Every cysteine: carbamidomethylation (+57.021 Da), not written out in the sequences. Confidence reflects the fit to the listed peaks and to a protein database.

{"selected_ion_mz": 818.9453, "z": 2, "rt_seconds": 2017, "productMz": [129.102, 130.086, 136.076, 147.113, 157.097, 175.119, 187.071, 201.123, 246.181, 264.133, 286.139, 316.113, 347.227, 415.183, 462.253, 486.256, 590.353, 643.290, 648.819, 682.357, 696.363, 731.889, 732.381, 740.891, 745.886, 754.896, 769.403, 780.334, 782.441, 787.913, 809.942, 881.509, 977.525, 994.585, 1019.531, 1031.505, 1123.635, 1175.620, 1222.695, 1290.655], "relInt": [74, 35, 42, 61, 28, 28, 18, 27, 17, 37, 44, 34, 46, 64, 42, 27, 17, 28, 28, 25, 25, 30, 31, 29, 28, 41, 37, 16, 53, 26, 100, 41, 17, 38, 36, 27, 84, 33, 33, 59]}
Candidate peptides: unidentified

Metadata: Peptides were generated by digestion with trypsin. Acquisition: HCD on Q Exactive HF.